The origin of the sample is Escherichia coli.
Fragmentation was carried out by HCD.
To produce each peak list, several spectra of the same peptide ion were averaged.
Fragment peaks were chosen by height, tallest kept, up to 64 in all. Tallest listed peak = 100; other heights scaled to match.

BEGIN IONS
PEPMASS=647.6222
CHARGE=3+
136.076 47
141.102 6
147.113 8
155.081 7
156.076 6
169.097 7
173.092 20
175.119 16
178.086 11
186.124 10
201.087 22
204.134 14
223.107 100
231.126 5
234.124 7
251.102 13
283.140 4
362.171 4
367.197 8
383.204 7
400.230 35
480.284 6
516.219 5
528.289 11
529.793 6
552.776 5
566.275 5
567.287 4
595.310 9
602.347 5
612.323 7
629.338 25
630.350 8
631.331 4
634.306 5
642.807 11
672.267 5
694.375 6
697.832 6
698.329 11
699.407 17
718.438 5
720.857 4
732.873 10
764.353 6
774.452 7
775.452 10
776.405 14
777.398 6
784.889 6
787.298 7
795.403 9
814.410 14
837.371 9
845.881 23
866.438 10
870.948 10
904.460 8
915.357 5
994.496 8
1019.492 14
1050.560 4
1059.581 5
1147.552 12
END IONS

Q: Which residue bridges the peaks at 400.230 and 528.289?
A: The residue matching the gap of 128.059 is glutamine (Q), residue mass 128.059.

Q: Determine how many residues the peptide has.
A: Its length is 15 residues.

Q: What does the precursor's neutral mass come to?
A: Neutral mass: 1939.845 Da; formula: (m/z − 1.00728) × 3.

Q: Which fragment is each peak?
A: 175.119: y1 +R, 400.230: y3 +PQ, 528.289: y4 +Q, 629.338: y5 +T, 776.405: y6 +F, 904.460: y7 +Q, 1019.492: y8 +D, 1147.552: y9 +Q, 642.807: y10^2 +H, 764.353: y12^2 +DQ, 845.881: y13^2 +Y, 251.102: b2 +SY, 383.204: y3-17, 697.832: y11-18^2, 698.329: y11-17^2, 837.371: y13-17^2, 223.107: a2, 136.076: Imm-Y, 630.350: y5 13C, 777.398: y6 13C

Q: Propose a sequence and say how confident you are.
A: SYYDQHQDQFTQPQR - confident, 99%

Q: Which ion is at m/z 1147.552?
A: Ion: y9. m/z: 1147.552. Corresponds to the last 9 residues (QDQFTQPQR), charge 1+.

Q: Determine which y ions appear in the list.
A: y1, y3, y4, y5, y6, y7, y8, y9, y10, y12 and y13.

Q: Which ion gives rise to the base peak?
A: The signal at m/z 223.107 is annotated a2: the first 2 residues (SY), charge 1+, minus CO.

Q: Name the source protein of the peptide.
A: Periplasmic chaperone PpiD (ppiD, P0ADY1), residues 254 to 268.